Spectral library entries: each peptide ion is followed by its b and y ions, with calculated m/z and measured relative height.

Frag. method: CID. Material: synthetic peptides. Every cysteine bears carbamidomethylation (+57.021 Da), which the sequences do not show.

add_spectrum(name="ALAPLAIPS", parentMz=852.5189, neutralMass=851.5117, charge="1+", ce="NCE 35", ms2=[(256.166, 1, "b3+"), (316.187, 1, "y3+"), (353.218, 1, "b4+"), (387.224, 1, "y4+"), (466.302, 4, "b5+"), (500.308, 1, "y5+"), (537.340, 19, "b6+"), (597.361, 5, "y6+"), (650.424, 100, "b7+"), (668.398, 1, "y7+"), (747.476, 2, "b8+"), (781.482, 1, "y8+")])

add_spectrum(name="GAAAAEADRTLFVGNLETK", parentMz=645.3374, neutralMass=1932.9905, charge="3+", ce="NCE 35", ms2=[(189.105, 1, "y3++"), (200.103, 1, "b3+"), (248.160, 5, "y2+"), (271.140, 8, "b4+"), (331.179, 2, "y6++"), (342.177, 7, "b5+"), (377.203, 4, "y3+"), (380.714, 8, "y7++"), (407.196, 6, "b9++"), (454.248, 35, "y8++"), (457.720, 21, "b10++"), (471.220, 5, "b6+"), (490.287, 5, "y4+"), (510.790, 5, "y9++"), (514.262, 66, "b11++"), (542.257, 5, "b7+"), (561.314, 4, "y10++"), (587.796, 100, "b12++"), (604.330, 13, "y5+"), (637.330, 52, "b13++"), (639.364, 4, "y11++"), (657.284, 4, "b8+"), (661.352, 89, "y6+"), (665.841, 9, "b14++"), (696.878, 9, "y12++"), (722.863, 5, "b15++"), (732.396, 15, "y13++"), (760.420, 43, "y7+"), (779.405, 18, "b16++"), (796.918, 24, "y14++"), (813.385, 11, "b9+"), (832.436, 27, "y15++"), (843.926, 11, "b17++"), (867.955, 11, "y16++"), (894.450, 14, "b18++"), (903.473, 6, "y17++"), (907.488, 87, "y8+"), (914.433, 22, "b10+"), (938.992, 1, "y18++"), (1020.572, 2, "y9+"), (1027.517, 37, "b11+"), (1121.620, 1, "y10+"), (1174.585, 8, "b12+"), (1273.654, 3, "b13+"), (1330.675, 1, "b14+"), (1444.718, 1, "b15+")])

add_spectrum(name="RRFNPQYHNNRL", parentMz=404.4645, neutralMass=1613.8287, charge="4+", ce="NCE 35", ms2=[(132.102, 1, "y1+"), (154.097, 1, "b3+++"), (157.108, 2, "b2++"), (192.112, 1, "b4+++"), (224.463, 1, "b5+++"), (267.149, 1, "b6+++"), (287.664, 9, "b4++"), (288.203, 9, "y2+"), (313.210, 1, "b2+"), (315.495, 3, "y7+++"), (327.178, 25, "y5++"), (347.846, 11, "y8+++"), (367.190, 42, "b8+++"), (385.860, 51, "y9+++"), (400.220, 5, "b6++"), (405.204, 1, "b9+++"), (408.709, 1, "y6++"), (434.883, 1, "y10+++"), (443.218, 7, "b10+++"), (460.278, 5, "b3+"), (481.751, 100, "b7++"), (486.916, 1, "y11+++"), (495.252, 10, "b11+++"), (516.289, 76, "y4+"), (521.265, 17, "y8++"), (550.281, 15, "b8++"), (574.321, 1, "b4+"), (578.286, 1, "y9++"), (607.302, 1, "b9++"), (653.348, 7, "y5+"), (664.324, 2, "b10++"), (671.374, 1, "b5+"), (742.374, 1, "b11++"), (799.432, 1, "b6+"), (816.411, 1, "y6+"), (962.495, 1, "b7+"), (1041.522, 1, "y8+")])

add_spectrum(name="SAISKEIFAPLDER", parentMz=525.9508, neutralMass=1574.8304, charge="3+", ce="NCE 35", ms2=[(159.076, 2, "b2+"), (175.119, 1, "y1+"), (244.147, 1, "b5++"), (266.640, 1, "y4++"), (272.160, 3, "b3+"), (304.162, 13, "y2+"), (315.166, 93, "y5++"), (350.685, 20, "y6++"), (359.193, 1, "b4+"), (365.211, 1, "b7++"), (419.188, 11, "y3+"), (438.745, 10, "b8++"), (474.263, 48, "b9++"), (480.761, 1, "y8++"), (487.287, 2, "b5+"), (522.790, 1, "b10++"), (532.273, 4, "y4+"), (545.282, 1, "y9++"), (579.332, 5, "b11++"), (609.330, 1, "y10++"), (616.330, 2, "b6+"), (629.325, 100, "y5+"), (636.845, 4, "b12++"), (652.846, 19, "y11++"), (700.362, 14, "y6+"), (701.367, 3, "b13++"), (709.388, 41, "y12++"), (729.414, 8, "b7+"), (847.431, 3, "y7+"), (876.483, 14, "b8+"), (947.520, 35, "b9+"), (960.515, 1, "y8+"), (1044.572, 1, "b10+"), (1089.557, 1, "y9+")])

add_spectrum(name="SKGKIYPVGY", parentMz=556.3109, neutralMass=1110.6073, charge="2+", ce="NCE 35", ms2=[(182.081, 22, "y1+"), (216.134, 19, "b2+"), (239.103, 37, "y2+"), (273.156, 1, "b3+"), (338.171, 5, "y3+"), (339.203, 1, "b6++"), (387.729, 5, "b7++"), (401.251, 14, "b4+"), (420.237, 1, "y7++"), (435.224, 79, "y4+"), (437.263, 89, "b8++"), (448.747, 5, "y8++"), (465.774, 81, "b9++"), (512.795, 11, "y9++"), (514.335, 34, "b5+"), (598.287, 56, "y5+"), (677.398, 81, "b6+"), (711.371, 4, "y6+"), (774.451, 6, "b7+"), (839.466, 4, "y7+"), (873.519, 78, "b8+"), (896.488, 100, "y8+"), (930.541, 23, "b9+"), (1024.583, 1, "y9+")])

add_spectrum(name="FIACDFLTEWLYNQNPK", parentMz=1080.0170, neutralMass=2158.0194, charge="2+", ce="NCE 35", ms2=[(332.197, 1, "b3+"), (358.208, 13, "y3+"), (486.267, 9, "y4+"), (492.228, 2, "b4+"), (596.293, 1, "y9++"), (600.310, 47, "y5+"), (607.254, 11, "b5+"), (703.359, 1, "y11++"), (754.323, 12, "b6+"), (763.373, 100, "y6+"), (834.407, 1, "y13++"), (867.407, 21, "b7+"), (876.457, 65, "y7+"), (949.941, 5, "y15++"), (968.455, 13, "b8+"), (1006.483, 4, "y16++"), (1062.537, 99, "y8+"), (1097.497, 15, "b9+"), (1191.579, 54, "y9+"), (1283.577, 26, "b10+"), (1292.627, 85, "y10+"), (1396.661, 27, "b11+"), (1405.711, 28, "y11+"), (1552.779, 13, "y12+"), (1559.724, 17, "b12+"), (1667.806, 7, "y13+"), (1673.767, 4, "b13+"), (1801.825, 10, "b14+"), (1827.837, 2, "y14+"), (1898.874, 6, "y15+"), (1915.868, 8, "b15+")])

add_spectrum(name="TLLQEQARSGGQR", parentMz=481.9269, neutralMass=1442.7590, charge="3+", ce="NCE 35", ms2=[(152.092, 1, "y2++"), (175.119, 1, "y1+"), (209.114, 1, "y4++"), (215.139, 9, "b2+"), (303.178, 1, "y2+"), (328.223, 2, "b3+"), (330.680, 1, "y6++"), (360.199, 1, "y3+"), (366.199, 1, "y7++"), (417.220, 1, "y4+"), (430.228, 2, "y8++"), (456.282, 1, "b4+"), (470.764, 2, "b8++"), (494.750, 9, "y9++"), (504.252, 1, "y5+"), (514.280, 1, "b9++"), (542.791, 1, "b10++"), (558.779, 23, "y10++"), (571.302, 1, "b11++"), (585.324, 1, "b5+"), (615.321, 100, "y11++"), (635.331, 1, "b12++"), (660.354, 1, "y6+"), (671.863, 1, "y12++"), (713.383, 1, "b6+"), (731.391, 1, "y7+"), (784.420, 1, "b7+"), (859.449, 1, "y8+"), (940.521, 1, "b8+"), (1027.553, 1, "b9+"), (1141.596, 1, "b11+")])

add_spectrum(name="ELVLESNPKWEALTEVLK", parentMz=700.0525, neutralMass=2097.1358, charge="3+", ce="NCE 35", ms2=[(243.134, 11, "b2+"), (260.197, 2, "y2+"), (295.181, 1, "y5++"), (342.202, 7, "b3+"), (351.723, 1, "y6++"), (359.265, 2, "y3+"), (387.242, 3, "y7++"), (451.763, 1, "y8++"), (455.286, 2, "b4+"), (488.308, 5, "y4+"), (505.779, 3, "b9++"), (544.803, 15, "y9++"), (584.329, 3, "b5+"), (589.356, 18, "y5+"), (608.850, 3, "y10++"), (657.377, 12, "y11++"), (663.340, 4, "b11++"), (671.361, 3, "b6+"), (702.440, 1, "y6+"), (714.398, 13, "y12++"), (755.401, 3, "b13++"), (757.914, 100, "y13++"), (773.477, 17, "y7+"), (785.404, 2, "b7+"), (805.925, 2, "b14++"), (822.436, 96, "y14++"), (870.446, 3, "b15++"), (878.978, 97, "y15++"), (882.457, 1, "b8+"), (902.519, 6, "y8+"), (919.980, 5, "b16++"), (928.512, 49, "y16++"), (976.522, 4, "b17++"), (1010.552, 2, "b9+"), (1088.599, 8, "y9+"), (1196.631, 1, "b10+"), (1216.694, 1, "y10+"), (1313.746, 1, "y11+"), (1396.711, 1, "b12+")])

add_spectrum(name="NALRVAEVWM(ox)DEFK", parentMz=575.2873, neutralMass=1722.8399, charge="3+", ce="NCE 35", ms2=[(186.087, 9, "b2+"), (212.116, 1, "y3++"), (228.140, 2, "b4++"), (294.181, 11, "y2+"), (299.171, 8, "b3+"), (313.193, 7, "b6++"), (343.147, 4, "y5++"), (377.714, 25, "b7++"), (423.224, 3, "y3+"), (427.248, 53, "b8++"), (436.186, 69, "y6++"), (455.272, 3, "b4+"), (485.721, 52, "y7++"), (520.288, 28, "b9++"), (538.251, 30, "y4+"), (550.242, 11, "y8++"), (554.341, 14, "b5+"), (585.760, 5, "y9++"), (593.805, 10, "b10++"), (625.378, 13, "b6+"), (651.319, 5, "b11++"), (685.286, 48, "y5+"), (713.345, 29, "y11++"), (715.840, 24, "b12++"), (754.421, 51, "b7+"), (769.887, 100, "y12++"), (789.375, 27, "b13++"), (805.406, 15, "y13++"), (853.489, 47, "b8+"), (871.365, 93, "y6+"), (970.434, 16, "y7+"), (1039.568, 3, "b9+"), (1099.476, 8, "y8+"), (1170.514, 1, "y9+"), (1186.604, 1, "b10+"), (1269.582, 1, "y10+"), (1430.673, 1, "b12+")])

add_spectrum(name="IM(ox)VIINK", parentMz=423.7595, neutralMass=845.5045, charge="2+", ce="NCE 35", ms2=[(147.113, 2, "y1+"), (244.166, 10, "y4++"), (261.127, 27, "b2+"), (261.156, 27, "y2+"), (293.700, 1, "y5++"), (360.195, 11, "b3+"), (367.217, 100, "y6++"), (374.240, 8, "y3+"), (473.279, 7, "b4+"), (487.324, 16, "y4+"), (586.363, 92, "b5+"), (586.392, 92, "y5+"), (700.406, 2, "b6+"), (733.428, 22, "y6+")])

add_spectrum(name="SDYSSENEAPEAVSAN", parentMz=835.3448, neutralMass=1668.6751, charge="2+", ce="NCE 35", ms2=[(291.130, 1, "y3+"), (366.130, 2, "b3+"), (390.198, 2, "y4+"), (453.162, 3, "b4+"), (461.235, 5, "y5+"), (540.194, 1, "b5+"), (590.278, 2, "y6+"), (669.236, 22, "b6+"), (687.331, 100, "y7+"), (758.368, 41, "y8+"), (783.279, 5, "b7+"), (887.411, 6, "y9+"), (912.322, 29, "b8+"), (983.359, 68, "b9+"), (1001.453, 14, "y10+"), (1080.412, 1, "b10+"), (1130.496, 5, "y11+"), (1209.454, 9, "b11+"), (1217.528, 12, "y12+"), (1280.491, 7, "b12+"), (1304.560, 8, "y13+"), (1379.560, 4, "b13+"), (1466.592, 1, "b14+"), (1537.629, 1, "b15+")])

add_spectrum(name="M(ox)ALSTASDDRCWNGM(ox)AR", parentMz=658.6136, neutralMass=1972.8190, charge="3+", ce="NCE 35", ms2=[(197.099, 1, "y3++"), (219.080, 8, "b2+"), (246.156, 1, "y2+"), (332.164, 19, "b3+"), (375.671, 1, "y6++"), (393.191, 1, "y3+"), (419.196, 3, "b4+"), (450.213, 2, "y4+"), (455.687, 1, "y7++"), (520.244, 1, "b5+"), (532.737, 1, "b10++"), (533.737, 4, "y8++"), (564.256, 2, "y5+"), (591.251, 14, "y9++"), (591.281, 14, "b6+"), (648.764, 3, "y10++"), (678.313, 1, "b7+"), (692.280, 16, "y11++"), (705.792, 1, "b12++"), (727.799, 10, "y12++"), (750.335, 1, "y6+"), (762.814, 1, "b13++"), (778.322, 26, "y13++"), (791.325, 1, "b14++"), (793.340, 2, "b8+"), (821.839, 100, "y14++"), (864.842, 1, "b15++"), (878.380, 47, "y15++"), (900.361, 1, "b16++"), (908.367, 1, "b9+"), (910.366, 1, "y7+"), (913.899, 4, "y16++"), (1064.468, 1, "b10+"), (1066.467, 1, "y8+")])